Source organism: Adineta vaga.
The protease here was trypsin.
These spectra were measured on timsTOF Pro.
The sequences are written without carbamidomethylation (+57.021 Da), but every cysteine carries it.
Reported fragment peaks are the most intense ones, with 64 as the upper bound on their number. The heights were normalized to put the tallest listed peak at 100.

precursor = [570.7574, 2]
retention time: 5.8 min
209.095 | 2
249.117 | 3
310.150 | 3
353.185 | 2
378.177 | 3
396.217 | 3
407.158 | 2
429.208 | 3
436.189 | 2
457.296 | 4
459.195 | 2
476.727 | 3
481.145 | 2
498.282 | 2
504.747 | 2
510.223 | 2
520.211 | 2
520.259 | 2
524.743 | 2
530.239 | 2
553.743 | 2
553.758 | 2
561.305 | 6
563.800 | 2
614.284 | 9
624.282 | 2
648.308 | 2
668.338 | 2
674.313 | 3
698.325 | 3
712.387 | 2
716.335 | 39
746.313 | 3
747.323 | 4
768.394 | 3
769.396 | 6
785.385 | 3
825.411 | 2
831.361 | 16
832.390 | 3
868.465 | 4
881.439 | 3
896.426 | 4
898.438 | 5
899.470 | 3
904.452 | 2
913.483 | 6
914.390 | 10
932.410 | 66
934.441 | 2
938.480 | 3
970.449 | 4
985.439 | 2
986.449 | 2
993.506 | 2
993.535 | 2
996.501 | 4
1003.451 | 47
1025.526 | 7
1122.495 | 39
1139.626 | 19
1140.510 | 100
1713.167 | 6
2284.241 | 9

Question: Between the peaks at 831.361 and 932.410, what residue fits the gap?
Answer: The spacing comes out at 101.049. That corresponds to threonine (T), residue mass 101.048.

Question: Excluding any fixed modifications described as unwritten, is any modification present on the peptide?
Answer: No.

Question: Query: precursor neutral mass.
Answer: First m/z − 1.00728, then × 2: 1139.500 Da.

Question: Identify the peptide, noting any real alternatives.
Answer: HATDTGYYGR
Probability: 0.99

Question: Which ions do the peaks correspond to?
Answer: {"1140.510": "precursor", "932.410": "y8", "1003.451": "y9", "716.335": "y6", "831.361": "y7", "914.390": "y8-H2O", "378.177": "y3-NH3", "698.325": "y6-H2O", "746.313": "b7", "310.150": "b3", "986.449": "y9-H2O isotope", "985.439": "y9-H2O"}

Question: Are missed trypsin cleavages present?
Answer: Missed sites: 0.

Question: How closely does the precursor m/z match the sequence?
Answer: The error is +0.6 ppm relative to the theoretical m/z of 570.7571.